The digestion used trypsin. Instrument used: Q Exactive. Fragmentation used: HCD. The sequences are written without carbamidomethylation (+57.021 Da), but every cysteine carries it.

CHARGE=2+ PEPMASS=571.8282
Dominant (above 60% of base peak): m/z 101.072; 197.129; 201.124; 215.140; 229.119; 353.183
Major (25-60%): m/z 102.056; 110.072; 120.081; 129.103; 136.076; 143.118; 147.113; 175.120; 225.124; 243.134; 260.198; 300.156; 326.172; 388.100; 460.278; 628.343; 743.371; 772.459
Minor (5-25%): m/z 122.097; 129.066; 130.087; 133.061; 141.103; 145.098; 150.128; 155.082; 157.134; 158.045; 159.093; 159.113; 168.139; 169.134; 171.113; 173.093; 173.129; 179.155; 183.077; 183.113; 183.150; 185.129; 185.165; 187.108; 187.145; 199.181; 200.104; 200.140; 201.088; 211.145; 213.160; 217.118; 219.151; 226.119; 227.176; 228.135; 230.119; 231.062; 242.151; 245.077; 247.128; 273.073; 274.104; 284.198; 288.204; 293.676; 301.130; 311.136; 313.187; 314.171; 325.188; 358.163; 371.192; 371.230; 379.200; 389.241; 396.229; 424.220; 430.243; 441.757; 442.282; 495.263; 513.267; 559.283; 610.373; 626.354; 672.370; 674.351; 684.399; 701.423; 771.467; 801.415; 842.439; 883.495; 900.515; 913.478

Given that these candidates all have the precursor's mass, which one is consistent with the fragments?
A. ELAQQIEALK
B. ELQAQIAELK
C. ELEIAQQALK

B fits best.

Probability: 99%
Explained peaks: {"imm. Q": 101.07, "a1": 102.06, "y1-H2O": 129.10, "y1-NH3": 130.09, "y1": 147.11, "a2": 215.14, "b2-H2O": 225.12, "b2": 243.13, "y2": 260.20, "LQA internal": 313.19, "IAE internal": 314.17, "b3-H2O": 353.18, "b3": 371.19, "y3-H2O": 371.23, "y3": 389.24, "b4-H2O": 424.22, "y8-H2O 2+": 441.76, "y4": 460.28, "y6-NH3": 684.40, "y6": 701.42, "y7": 772.46, "y8-NH3": 883.50, "y8": 900.52}